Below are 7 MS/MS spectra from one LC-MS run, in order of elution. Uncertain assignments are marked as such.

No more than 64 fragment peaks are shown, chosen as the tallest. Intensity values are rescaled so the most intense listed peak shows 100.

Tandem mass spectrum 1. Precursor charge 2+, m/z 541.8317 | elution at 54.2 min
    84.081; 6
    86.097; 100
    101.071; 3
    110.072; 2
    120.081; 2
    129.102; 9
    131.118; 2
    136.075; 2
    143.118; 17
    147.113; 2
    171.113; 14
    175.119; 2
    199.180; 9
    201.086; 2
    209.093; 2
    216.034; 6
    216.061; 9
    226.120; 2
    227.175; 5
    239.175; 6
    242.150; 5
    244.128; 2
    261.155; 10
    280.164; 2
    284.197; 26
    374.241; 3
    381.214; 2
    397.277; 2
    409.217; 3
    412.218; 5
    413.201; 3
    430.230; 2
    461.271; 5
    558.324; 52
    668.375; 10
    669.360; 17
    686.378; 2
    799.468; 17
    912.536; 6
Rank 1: GLILQPSLNK (high, 99%)
Cleavages seen: 8 of 9 | Species: Streptococcus mutans | Neutral mass: 1081.649 Da
Peak labels: 86.097 = L/I immonium, 558.324 = y(5), 284.197 = b(3), 669.360 = y(6)-NH3, 143.118 = a(2), 799.468 = y(7), 171.113 = b(2), 668.375 = y(6)-H2O, 261.155 = y(2), 199.180 = internal LI-CO, 129.102 = y(1)-H2O, 84.081 = K-NH3 immonium, 461.271 = y(4), 242.150 = internal LQ, 227.175 = internal LI, 412.218 = internal PSLN, 101.071 = Q immonium, 374.241 = y(3), 686.378 = y(6), 226.120 = internal QP, 244.128 = y(2)-NH3, 147.113 = y(1), 397.277 = b(4)

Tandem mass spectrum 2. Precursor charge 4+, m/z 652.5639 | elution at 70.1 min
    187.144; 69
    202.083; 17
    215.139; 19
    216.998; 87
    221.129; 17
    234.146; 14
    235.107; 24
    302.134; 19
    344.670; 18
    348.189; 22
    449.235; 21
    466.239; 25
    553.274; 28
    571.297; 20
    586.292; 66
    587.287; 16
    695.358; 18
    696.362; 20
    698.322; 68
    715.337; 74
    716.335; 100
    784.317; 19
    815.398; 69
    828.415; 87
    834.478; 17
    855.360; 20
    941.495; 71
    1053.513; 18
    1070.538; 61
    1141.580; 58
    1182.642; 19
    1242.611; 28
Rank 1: TLNHSYVNSSDFTAELLEHTNSK (high, 99%)
Cleavages seen: 16 of 22 | Neutral mass: 2606.226 Da
Peak labels: 716.335 = b(6), 828.415 = y(7), 715.337 = y(6), 941.495 = y(8), 815.398 = b(7), 187.144 = a(2), 698.322 = b(6)-H2O, 586.292 = y(5), 1070.538 = y(9), 1141.580 = y(10), 1242.611 = y(11), 553.274 = b(5), 466.239 = b(4), 348.189 = y(3), 449.235 = y(4), 571.297 = y(10)++, 302.134 = internal TAE, 215.139 = b(2), 695.358 = y(12)++, 1053.513 = y(9)-NH3, 202.083 = internal NS, 234.146 = y(2)

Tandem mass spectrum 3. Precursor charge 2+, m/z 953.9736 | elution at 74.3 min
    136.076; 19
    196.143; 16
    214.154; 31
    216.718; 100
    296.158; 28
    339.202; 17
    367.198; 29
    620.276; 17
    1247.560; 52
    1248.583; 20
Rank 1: QIAAYLAEQADLTDQEK (low, 60%)
Neutral mass: 1905.933 Da
Peak labels: 1247.560 = y(11), 214.154 = a(2), 367.198 = b(4)-NH3, 296.158 = b(3)-NH3, 136.076 = Y immonium, 620.276 = y(5)

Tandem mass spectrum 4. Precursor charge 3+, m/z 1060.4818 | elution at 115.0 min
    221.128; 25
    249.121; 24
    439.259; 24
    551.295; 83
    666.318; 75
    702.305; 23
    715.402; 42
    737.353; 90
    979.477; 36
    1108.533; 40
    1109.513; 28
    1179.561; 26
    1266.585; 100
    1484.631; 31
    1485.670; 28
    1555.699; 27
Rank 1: TFSSDNLSVQQQASMASMSAEELADYVNR (fairly high, 90%)
Cleavages seen: 9 of 28 | Neutral mass: 3178.424 Da
Peak labels: 1266.585 = y(11), 737.353 = y(6), 551.295 = y(4), 666.318 = y(5), 1108.533 = y(9), 979.477 = y(8), 1555.699 = y(14), 1179.561 = y(10), 221.128 = a(2), 249.121 = b(2)

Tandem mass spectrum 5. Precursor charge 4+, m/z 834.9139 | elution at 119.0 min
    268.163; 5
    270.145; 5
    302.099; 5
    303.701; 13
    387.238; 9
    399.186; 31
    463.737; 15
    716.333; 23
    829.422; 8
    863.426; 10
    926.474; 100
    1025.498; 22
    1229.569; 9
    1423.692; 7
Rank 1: FKEDTFELADNDYVLIPTAEVPLTNYYR (low, 60%)
Neutral mass: 3335.626 Da
Peak labels: 926.474 = y(7), 399.186 = internal PTAE, 716.333 = y(5), 463.737 = y(7)++, 829.422 = y(6), 270.145 = internal PTA

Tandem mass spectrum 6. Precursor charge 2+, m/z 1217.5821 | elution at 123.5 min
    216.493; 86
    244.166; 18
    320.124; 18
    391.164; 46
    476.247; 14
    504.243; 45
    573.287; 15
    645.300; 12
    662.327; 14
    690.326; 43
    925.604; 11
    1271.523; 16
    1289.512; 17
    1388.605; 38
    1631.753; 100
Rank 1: GFDAIWIPTYGTDSGYFEAVPK (fairly high, 90%)
Cleavages seen: 6 of 21 | Species: Streptococcus mutans | Neutral mass: 2433.150 Da
Peak labels: 1631.753 = y(15), 391.164 = b(4), 504.243 = b(5), 690.326 = b(6), 320.124 = b(3), 244.166 = y(2), 662.327 = a(6)

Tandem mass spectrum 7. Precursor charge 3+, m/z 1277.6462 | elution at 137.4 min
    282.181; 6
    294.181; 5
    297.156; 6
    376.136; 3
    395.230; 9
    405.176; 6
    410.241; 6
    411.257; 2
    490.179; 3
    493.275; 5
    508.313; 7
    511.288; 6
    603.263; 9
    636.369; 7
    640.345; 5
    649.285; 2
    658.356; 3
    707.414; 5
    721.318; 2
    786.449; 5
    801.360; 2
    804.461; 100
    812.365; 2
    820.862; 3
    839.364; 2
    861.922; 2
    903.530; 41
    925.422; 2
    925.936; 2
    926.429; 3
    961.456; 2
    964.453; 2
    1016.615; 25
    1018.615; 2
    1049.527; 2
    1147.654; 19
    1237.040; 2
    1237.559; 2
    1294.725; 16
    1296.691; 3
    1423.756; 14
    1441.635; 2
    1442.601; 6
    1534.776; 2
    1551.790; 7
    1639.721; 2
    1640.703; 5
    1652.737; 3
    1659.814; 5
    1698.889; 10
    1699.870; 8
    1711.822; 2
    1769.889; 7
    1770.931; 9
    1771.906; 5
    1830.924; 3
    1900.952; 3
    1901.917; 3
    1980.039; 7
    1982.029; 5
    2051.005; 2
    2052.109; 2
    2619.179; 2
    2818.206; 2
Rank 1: VLPTPMM[+15.9949]NIINGGSHSDAPIAFQEFM[+15.9949]IVPAGAPTFK (low, 50%); else VLPTPM[+15.9949]MNIINGGSHSDAPIAFQEFM[+15.9949]IVPAGAPTFK (low, 40%)
Species: Streptococcus mutans | Neutral mass: 3829.917 Da
Peak labels, assuming the first: 1423.756 = y(13), 1698.889 = y(15), 395.230 = y(3), 1980.039 = y(18), 1551.790 = y(14), 508.313 = b(5), 1769.889 = y(16), 294.181 = y(2), 926.429 = b(18)++, 1534.776 = y(14)-NH3, 411.257 = b(4)

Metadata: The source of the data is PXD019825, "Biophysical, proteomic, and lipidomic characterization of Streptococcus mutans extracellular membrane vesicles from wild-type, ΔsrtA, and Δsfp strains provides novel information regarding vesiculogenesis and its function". Sample source (organism): Streptococcus mutans serotype C. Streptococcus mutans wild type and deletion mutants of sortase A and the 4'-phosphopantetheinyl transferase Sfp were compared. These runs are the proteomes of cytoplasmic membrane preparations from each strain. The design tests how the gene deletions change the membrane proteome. Experimental condition: material: cytoplasmic membrane; medium: Terleckyj defined medium; genotype: sfp deletion. Proteolytic enzyme: trypsin. Acquired on Q Exactive HF.